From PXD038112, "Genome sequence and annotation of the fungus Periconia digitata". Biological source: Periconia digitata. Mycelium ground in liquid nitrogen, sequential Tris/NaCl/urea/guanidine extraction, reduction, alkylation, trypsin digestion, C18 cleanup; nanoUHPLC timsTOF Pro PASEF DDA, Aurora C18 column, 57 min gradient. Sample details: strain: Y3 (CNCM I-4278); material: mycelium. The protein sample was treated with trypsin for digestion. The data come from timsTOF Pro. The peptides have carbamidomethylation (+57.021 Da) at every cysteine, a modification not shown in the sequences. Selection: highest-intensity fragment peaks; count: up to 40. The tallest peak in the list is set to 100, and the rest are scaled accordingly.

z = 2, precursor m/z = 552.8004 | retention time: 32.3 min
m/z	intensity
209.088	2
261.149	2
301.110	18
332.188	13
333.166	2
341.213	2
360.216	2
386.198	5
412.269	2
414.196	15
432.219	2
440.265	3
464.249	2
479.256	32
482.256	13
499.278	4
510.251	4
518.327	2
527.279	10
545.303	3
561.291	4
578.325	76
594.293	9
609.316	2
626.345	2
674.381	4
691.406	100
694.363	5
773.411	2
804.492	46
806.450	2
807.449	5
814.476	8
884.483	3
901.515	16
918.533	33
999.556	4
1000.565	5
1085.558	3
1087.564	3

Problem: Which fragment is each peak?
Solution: y(2) = 261.149 | y(3) = 332.188 | y(4) = 479.256 | y(5) = 578.325 | y(6) = 691.406 | y(7) = 804.492 | y(8) = 918.533 | b(3) = 301.110 | b(4) = 414.196 | b(5) = 527.279 | b(6) = 626.345 | b(7) = 773.411 | y(5)-NH3 = 561.291 | y(6)-NH3 = 674.381 | y(8)-NH3 = 901.515 | b(5)-NH3 = 510.251 | b(6)-NH3 = 609.316 | a(4) = 386.198 | internal NLL = 341.213 | internal VFAN = 432.219

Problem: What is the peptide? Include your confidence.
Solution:
* DANLLVFANK (99%)

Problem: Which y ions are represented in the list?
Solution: y2, y3, y4, y5, y6, y7 and y8.

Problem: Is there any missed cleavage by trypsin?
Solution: No.

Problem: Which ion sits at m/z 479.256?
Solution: m/z: 479.256 | Ion: y(4) | Description: the last 4 residues (FANK), charge 1+